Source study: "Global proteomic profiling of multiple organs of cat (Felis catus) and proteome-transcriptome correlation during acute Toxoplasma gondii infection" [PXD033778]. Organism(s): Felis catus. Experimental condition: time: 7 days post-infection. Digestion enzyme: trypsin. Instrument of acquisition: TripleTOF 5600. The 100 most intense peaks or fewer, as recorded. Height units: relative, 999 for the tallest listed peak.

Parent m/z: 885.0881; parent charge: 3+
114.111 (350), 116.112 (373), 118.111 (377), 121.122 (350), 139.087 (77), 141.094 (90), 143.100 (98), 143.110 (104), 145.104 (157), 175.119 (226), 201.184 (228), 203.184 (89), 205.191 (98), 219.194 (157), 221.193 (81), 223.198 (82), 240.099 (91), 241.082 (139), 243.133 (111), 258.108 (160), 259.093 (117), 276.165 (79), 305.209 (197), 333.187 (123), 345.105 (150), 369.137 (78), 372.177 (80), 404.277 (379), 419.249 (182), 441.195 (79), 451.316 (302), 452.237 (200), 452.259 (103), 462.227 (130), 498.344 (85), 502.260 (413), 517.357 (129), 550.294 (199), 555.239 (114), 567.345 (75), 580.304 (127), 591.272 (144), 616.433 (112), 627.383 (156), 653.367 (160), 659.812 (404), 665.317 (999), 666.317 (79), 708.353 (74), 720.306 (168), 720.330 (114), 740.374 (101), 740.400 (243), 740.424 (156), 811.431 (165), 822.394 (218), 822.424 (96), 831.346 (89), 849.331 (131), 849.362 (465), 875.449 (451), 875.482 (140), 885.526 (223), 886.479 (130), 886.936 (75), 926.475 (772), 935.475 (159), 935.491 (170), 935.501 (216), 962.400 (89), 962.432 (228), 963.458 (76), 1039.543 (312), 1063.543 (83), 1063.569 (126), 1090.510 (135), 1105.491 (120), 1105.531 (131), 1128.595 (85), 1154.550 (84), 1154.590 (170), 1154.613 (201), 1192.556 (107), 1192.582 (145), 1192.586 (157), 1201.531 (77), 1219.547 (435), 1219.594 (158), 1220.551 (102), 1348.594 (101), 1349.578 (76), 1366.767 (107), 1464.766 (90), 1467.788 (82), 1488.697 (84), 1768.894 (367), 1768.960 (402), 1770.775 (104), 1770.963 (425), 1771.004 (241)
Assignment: [+304.2054]-M[+15.9949]QQNIQELEEQLEEEESAR, 99%
Theoretical neutral mass: 2652.2492 Da
Precursor error: -2.5 ppm
Intensity explained: 26%
Bonds covered: 16 of 18
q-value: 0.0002
Source protein: Myosin-9 (MYH9, A0ABI7YXZ1)
Protein positions: 962-980
Observed mass: 2652.242 Da
Residues the ladder does not order: M1-Q2, S17-A18
Assignments:
849.362  y7
1219.547  y10
118.111  tag reporter
116.112  tag reporter
114.111  tag reporter
121.122  tag reporter
962.432  y8
175.119  y1
822.394  b4
935.491  b5
720.306  y6
1192.586  b7
591.272  y5
1090.510  y9
462.227  y4
580.304  b2
333.187  y3
1220.551  y10 isotope
1348.594  y11
831.346  y7-H2O
1128.595  b7-CH4SO
1063.543  b6
1201.531  y10-H2O
708.353  b3